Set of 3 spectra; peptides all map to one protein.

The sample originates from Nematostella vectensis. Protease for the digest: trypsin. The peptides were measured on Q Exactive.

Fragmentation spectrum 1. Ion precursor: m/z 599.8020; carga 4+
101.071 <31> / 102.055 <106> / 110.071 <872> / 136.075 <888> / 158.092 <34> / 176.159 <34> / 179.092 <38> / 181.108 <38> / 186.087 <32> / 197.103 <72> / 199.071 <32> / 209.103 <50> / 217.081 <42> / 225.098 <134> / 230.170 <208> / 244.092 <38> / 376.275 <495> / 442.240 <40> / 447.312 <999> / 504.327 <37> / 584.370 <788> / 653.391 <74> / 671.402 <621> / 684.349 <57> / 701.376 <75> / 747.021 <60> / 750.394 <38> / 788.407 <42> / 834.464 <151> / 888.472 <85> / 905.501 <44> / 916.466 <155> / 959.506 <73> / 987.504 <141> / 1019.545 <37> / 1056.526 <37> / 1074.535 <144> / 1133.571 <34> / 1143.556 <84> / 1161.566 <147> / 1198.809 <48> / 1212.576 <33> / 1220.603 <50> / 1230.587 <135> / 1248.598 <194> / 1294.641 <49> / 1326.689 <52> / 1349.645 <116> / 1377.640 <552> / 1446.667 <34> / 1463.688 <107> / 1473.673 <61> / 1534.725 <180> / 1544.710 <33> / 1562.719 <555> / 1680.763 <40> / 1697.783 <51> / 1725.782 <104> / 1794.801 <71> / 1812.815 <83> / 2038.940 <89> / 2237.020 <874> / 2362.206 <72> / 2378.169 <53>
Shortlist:
  [TMT6plex]-REGESQASSSENAYSHAK[TMT6plex] (confidence 0.99)
Fragment assignments:
y1 376.275
y2 447.312
y3 584.370
y4 671.402
y5 834.464
y6 905.501
y7 1019.545
b4 701.376
b5 788.407
b6 916.466
b7 987.504
b8 1074.535
b9 1161.566
b10 1248.598
b11 1377.640
b13 1562.719
b14 1725.782
b15 1812.815
y4-H2O 653.391
y6-NH3 888.472
y12-NH3 1463.688
b4-NH3 684.349
b8-H2O 1056.526
b9-H2O 1143.556
b10-H2O 1230.587
b12-H2O 1473.673
b13-H2O 1544.710
b15-H2O 1794.801
a7 959.506
a9 1133.571
a10 1220.603
a11 1349.645
a13 1534.725
a14 1697.783
internal NA-CO 158.092
internal HA-CO 181.108
internal NA 186.087
internal SH-CO 197.103
internal ES-H2O 199.071
internal HA 209.103
internal ES 217.081
internal SH 225.098
internal EN 244.092
Q immonium 101.071
E immonium 102.055
H immonium 110.071
Y immonium 136.075
tag ion 230.170

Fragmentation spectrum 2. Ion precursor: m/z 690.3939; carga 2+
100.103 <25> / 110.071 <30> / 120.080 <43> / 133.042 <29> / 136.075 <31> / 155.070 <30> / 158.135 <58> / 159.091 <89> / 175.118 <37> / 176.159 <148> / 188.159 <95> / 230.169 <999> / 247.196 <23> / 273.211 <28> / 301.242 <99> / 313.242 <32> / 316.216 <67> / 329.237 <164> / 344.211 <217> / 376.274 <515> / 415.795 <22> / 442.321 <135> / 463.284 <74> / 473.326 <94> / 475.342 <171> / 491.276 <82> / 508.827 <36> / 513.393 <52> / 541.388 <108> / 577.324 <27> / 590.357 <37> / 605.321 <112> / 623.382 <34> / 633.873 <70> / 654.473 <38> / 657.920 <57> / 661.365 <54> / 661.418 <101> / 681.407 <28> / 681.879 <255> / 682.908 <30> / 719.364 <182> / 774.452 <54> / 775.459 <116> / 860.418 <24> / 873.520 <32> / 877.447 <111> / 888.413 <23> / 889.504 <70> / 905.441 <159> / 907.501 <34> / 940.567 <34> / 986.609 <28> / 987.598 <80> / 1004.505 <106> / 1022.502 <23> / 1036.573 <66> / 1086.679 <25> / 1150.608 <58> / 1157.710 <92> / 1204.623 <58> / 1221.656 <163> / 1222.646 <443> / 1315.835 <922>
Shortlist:
  [TMT6plex]-NFNNWVK[TMT6plex] (confidence 0.99)
Fragment assignments:
y1 376.274
y2 475.342
y3 661.418
y4 775.459
y5 889.504
y6 1036.573
b1 344.211
b2 491.276
b3 605.321
b4 719.364
b5 905.441
b6 1004.505
b5-NH3 888.413
a1 316.216
a2 463.284
a3 577.324
a5 877.447
p-NH3++ 681.879
F immonium 120.080
W immonium 159.091
tag ion 230.169

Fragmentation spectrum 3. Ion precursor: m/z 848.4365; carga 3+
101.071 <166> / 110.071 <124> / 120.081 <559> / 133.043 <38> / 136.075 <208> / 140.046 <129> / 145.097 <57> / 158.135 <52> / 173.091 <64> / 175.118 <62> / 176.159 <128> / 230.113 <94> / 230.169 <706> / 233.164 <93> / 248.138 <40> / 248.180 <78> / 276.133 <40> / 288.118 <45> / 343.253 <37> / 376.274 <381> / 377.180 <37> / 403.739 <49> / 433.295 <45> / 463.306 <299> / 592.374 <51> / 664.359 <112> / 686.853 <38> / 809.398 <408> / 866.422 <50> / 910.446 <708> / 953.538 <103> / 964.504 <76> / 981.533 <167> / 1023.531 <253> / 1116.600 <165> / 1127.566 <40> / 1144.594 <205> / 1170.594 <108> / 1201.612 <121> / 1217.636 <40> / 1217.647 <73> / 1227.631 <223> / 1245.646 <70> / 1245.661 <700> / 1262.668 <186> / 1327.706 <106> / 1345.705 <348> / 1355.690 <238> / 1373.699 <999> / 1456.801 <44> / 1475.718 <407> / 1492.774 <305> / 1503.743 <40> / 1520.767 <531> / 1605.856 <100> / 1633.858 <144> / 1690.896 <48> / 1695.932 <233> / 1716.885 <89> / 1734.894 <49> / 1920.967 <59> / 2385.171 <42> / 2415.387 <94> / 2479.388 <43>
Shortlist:
  [TMT6plex]-YRDGIFYTQFITADC[Carbamidomethyl]SK[TMT6plex] (confidence 0.99)
Fragment assignments:
y1 376.274
y2 463.306
y5 809.398
y6 910.446
y7 1023.531
y8 1170.594
b3 664.359
b6 981.533
b7 1144.594
b8 1245.646
b9 1373.699
b10 1520.767
b11 1633.858
b12 1734.894
b14 1920.967
b6-NH3 964.504
b7-NH3 1127.566
b8-H2O 1227.631
b9-H2O 1355.690
b10-NH3 1503.743
b12-H2O 1716.885
a6 953.538
a7 1116.600
a8 1217.647
a9 1345.705
a10 1492.774
a11 1605.856
internal TA-CO 145.097
internal TA 173.091
internal TQ 230.113
internal QF-CO 248.138
internal QF 276.133
internal TAD 288.118
internal TQF 377.180
Q immonium 101.071
F immonium 120.081
C(cam) immonium 133.043
Y immonium 136.075
tag ion 230.169

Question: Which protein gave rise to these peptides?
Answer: mRNA (guanine-N(7))-methyltransferase (NEMVEDRAFT_v1g12461, A7S6Z4).

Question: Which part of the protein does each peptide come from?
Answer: NFNNWVK (28-34), YRDGIFYTQFITADCSK (106-122), REGESQASSSENAYSHAK (280-297).

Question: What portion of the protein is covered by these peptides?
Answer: Covered: 42 of 300 residues = 14%.